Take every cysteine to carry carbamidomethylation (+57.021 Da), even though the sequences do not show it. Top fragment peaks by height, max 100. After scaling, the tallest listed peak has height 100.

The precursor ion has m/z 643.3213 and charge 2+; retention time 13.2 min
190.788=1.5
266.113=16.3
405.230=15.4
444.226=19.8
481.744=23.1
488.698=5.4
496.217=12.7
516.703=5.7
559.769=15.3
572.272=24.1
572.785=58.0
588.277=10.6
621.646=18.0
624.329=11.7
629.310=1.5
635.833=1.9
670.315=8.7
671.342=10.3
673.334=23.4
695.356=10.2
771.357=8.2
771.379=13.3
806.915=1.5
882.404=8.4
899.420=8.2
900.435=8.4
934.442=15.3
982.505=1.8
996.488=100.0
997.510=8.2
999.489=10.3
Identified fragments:
y6: 670.315
y7: 771.379
y9: 899.420
y10: 996.488
y11²⁺: 572.272
b5: 444.226
b9: 882.404
Assignment: AAFPGATHETAGR (0.99)
Mods: none; Elemental formula: C55H84N18O18; Precursor error: +5.4 ppm; Explained intensity: 38%; Cleavages seen: 7 of 12; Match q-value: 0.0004; Protein: Uncharacterized protein (CHLRE_17g696550v5, A0A2K3CNM3); Position in protein: 29-41; Precursor neutral mass: 1284.628 Da

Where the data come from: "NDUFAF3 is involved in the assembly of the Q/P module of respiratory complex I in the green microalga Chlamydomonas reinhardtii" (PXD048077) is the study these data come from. In terms of species, the sample is from Chlamydomonas reinhardtii. Experimental condition: material: purified mitochondria; extract: immunoprecipitation eluate. Proteins were subjected to digestion with trypsin. Instrument for these spectra: Q Exactive.